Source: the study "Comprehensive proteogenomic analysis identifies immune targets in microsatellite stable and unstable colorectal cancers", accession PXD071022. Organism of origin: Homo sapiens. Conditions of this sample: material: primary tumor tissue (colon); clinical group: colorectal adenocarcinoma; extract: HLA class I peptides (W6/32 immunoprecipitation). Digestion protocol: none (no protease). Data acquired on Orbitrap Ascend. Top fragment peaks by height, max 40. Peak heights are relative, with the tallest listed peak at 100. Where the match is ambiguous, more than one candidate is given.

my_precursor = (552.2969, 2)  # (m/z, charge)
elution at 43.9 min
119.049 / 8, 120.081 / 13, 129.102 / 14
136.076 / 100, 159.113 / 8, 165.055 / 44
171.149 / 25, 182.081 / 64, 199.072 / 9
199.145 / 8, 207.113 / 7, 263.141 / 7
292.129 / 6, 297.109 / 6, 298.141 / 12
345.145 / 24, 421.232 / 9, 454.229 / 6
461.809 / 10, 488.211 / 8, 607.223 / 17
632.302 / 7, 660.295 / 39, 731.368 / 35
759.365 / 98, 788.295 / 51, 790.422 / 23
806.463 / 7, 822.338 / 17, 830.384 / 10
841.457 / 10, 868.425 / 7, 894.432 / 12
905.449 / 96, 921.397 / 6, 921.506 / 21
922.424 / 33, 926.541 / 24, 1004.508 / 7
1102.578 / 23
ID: VVDQRPINY
Match confidence: confident, 98%
Calculated monoisotopic mass: 1102.5771 Da; Mass error: +1.9 ppm; Explained intensity: 34%; Bonds covered: 4 of 8; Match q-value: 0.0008; Protein: Nidogen-1 (NID1, P14543); Precursor neutral mass: 1102.579 Da
Peak annotations:
imm(Y)	136.076
y7	905.449
y1	182.081
a2	171.149
y6	790.422
b2	199.145
y8	1004.508